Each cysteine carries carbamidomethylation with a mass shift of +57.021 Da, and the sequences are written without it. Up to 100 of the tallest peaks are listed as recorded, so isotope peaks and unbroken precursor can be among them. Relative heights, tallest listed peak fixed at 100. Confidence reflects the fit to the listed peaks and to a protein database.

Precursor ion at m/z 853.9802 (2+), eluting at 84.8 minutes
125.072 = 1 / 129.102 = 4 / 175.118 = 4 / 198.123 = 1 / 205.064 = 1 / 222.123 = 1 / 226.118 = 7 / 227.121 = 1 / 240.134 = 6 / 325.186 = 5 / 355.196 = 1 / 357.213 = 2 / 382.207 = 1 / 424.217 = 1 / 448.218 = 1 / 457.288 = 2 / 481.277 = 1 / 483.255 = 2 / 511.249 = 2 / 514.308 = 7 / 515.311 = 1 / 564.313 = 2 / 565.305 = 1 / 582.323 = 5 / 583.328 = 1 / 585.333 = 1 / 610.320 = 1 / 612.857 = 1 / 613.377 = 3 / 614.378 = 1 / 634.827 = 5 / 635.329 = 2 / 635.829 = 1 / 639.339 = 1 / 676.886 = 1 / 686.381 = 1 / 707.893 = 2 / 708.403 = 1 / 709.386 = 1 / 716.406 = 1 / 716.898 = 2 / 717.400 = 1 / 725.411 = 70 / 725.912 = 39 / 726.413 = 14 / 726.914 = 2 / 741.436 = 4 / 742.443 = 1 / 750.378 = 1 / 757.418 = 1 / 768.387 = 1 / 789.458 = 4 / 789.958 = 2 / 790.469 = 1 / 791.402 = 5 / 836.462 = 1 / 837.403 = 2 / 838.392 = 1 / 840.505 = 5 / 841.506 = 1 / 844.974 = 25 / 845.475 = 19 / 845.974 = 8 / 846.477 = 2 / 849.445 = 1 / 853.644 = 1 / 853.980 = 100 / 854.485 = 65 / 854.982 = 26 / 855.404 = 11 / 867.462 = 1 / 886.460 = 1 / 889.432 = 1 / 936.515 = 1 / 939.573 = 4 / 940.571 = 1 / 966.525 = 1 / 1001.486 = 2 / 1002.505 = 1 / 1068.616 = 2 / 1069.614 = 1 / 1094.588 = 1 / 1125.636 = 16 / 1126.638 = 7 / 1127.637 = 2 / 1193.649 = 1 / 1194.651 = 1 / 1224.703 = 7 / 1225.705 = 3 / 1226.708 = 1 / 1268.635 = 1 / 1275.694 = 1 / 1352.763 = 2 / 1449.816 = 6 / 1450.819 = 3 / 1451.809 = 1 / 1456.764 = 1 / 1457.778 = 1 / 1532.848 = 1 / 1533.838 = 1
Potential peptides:
* EKPQVGEVVQVGPGKR: 0.99
Mods: none | Monoisotopic mass: 1705.9475 Da | Mass error: -1.0 ppm | Matched intensity: 90% | Bond coverage: 13 of 15 | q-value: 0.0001 | Neutral mass: 1705.946 Da | Order taken from the database: P13-K15
Ion assignments: y1 (175.118), y4 (457.288), y5 (514.308), y6 (613.377), y7 (741.436), y8 (840.505), y9 (939.573), y10 (1068.616), y11 (1125.636), y12 (1224.703), y12^2 (612.857), y13 (1352.763), y13^2 (676.886), y14 (1449.816), y14^2 (725.411), y15^2 (789.458), b3 (355.196), b4 (483.255), b5 (582.323), b6 (639.339), b7 (768.387), b8 (867.462), b9 (966.525), b10 (1094.588), b11 (1193.649), b15 (1532.848), y14-H2O^2 (716.406), y14-NH3^2 (716.898), b2-H2O (240.134), b5-H2O (564.313), b7-H2O (750.378), b8-H2O (849.445), precursor-H2O^2 (844.974), precursor^2 (853.980), internal PQ-CO (198.123), internal PQ (226.118), internal PQV (325.186), internal PQVG (382.207), internal PQVGE (511.249), internal PQVGEV (610.320), internal PQ+i (227.121), y5+i (515.311), b5+i (583.328), y6+i (614.378), y14-NH3^2+i (717.400), y14^2+i (725.912), y14^2+2i (726.413), y14^2+3i (726.914), y7+i (742.443), y15^2+i (789.958), y8+i (841.506), precursor-H2O^2+i (845.475), precursor-H2O^2+2i (845.974), precursor-H2O^2+3i (846.477), precursor^2+i (854.485), precursor^2+2i (854.982), y9+i (940.571), y10+i (1069.614), y11+i (1126.638), y11+2i (1127.637), b11+i (1194.651), y12+i (1225.705), y12+2i (1226.708), y14+i (1450.819)

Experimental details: The protease used was trypsin. Data were collected with HCD fragmentation on Q Exactive.